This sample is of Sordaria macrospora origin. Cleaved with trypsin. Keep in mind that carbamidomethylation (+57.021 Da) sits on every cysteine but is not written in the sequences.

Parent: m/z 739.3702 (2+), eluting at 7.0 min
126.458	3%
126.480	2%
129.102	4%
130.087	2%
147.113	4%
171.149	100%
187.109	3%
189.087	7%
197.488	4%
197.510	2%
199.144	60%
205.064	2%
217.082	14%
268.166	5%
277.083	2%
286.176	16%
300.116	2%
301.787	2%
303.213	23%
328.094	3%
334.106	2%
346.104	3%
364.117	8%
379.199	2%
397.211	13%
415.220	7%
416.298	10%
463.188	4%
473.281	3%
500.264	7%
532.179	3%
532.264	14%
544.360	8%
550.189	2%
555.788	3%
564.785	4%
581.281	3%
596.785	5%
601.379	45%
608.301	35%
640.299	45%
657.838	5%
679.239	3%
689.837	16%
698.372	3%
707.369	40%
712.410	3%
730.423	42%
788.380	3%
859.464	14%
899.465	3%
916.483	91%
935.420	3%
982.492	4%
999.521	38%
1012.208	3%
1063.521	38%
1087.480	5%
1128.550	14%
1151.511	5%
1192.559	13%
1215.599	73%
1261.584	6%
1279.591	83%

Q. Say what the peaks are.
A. 147.113 = y1 +K; 303.213 = y2 +R; 416.298 = y3 +I; 544.360 = y4 +Q; 601.379 = y5 +G; 730.423 = y6 +E; 859.464 = y7 +E; 916.483 = y8 +G; 1063.521 = y9 +M[Oxidation]; 532.264 = y9 2+; 1192.559 = y10 +E; 596.785 = y10 2+; 1279.591 = y11 +S; 640.299 = y11 2+; 689.837 = y12 2+ +V; 199.144 = b2 +VV; 286.176 = b3 +S; 415.220 = b4 +E; 129.102 = y1-H2O; 130.087 = y1-NH3; 712.410 = y6-H2O; 899.465 = y8-NH3; 999.521 = y9-CH4SO; 500.264 = y9-CH4SO 2+; 564.785 = y10-CH4SO 2+; 1215.599 = y11-CH4SO; 1261.584 = y11-H2O; 608.301 = y11-CH4SO 2+; 657.838 = y12-CH4SO 2+; 268.166 = b3-H2O; 397.211 = b4-H2O; 171.149 = a2; 707.369 = precursor-CH4SO 2+; 187.109 = int VS; 189.087 = int SE-CO; 205.064 = int M[Oxidation]G; 217.082 = int SE; 277.083 = int EM[Oxidation]; 334.106 = int EM[Oxidation]G; 346.104 = int SEM[Oxidation]-H2O; 364.117 = int SEM[Oxidation]; 463.188 = int VSEM[Oxidation]

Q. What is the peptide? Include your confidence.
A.
#1 VVSEM[Oxidation]GEEGQIRK	0.99

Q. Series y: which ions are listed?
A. y1, y2, y3, y4, y5, y6, y7, y8, y9, y10, y11 and y12.